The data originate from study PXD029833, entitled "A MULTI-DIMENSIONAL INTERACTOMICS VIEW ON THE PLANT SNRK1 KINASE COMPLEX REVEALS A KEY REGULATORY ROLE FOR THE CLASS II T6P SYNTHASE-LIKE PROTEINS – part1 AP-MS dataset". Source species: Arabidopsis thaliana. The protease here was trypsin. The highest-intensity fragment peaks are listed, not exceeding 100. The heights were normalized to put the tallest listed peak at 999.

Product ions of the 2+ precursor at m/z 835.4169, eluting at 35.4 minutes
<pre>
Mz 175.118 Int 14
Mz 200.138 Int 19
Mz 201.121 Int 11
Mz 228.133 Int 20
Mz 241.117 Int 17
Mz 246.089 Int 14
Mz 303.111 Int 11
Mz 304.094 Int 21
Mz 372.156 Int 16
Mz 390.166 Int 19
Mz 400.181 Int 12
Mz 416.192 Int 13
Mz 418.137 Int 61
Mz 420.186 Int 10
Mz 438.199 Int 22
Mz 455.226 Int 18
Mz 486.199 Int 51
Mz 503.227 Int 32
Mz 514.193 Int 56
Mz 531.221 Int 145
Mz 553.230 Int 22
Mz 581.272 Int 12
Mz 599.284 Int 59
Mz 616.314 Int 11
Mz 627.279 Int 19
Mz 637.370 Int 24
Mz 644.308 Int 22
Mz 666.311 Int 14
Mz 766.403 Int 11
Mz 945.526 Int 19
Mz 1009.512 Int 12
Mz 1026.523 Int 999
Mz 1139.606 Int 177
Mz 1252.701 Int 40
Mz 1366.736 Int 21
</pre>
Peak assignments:
ion	m/z
y1 +R	175.118
y5	637.370
y6 +E	766.403
y8 +PY	1026.523
y9 +I	1139.606
y10 +L	1252.701
y11 +N	1366.736
b3 +DGM	304.094
b4 +N	418.137
b5 +L	531.221
b6 +I	644.308
y8-NH3	1009.512
b5-NH3	514.193
b6-NH3	627.279
a5	503.227
a6	616.314
internal NL-CO	200.138
internal NL	228.133
internal MN	246.089
internal GMN	303.111
internal PYE-H2O	372.156
internal PYE	390.166
internal GMNL	416.192
internal PYEY	553.230
internal PYEYI	666.311
Interpretation: DGMNLIPYEYIVSR (prob. 99%)
Elemental formula: C75H116N18O23S; Monoisotopic mass: 1668.8181 Da; Precursor error: +0.7 ppm; Cleavages seen: 7 of 13; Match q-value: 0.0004; Stretches of unproven order: D1-M3, P7-Y8, Y10-S13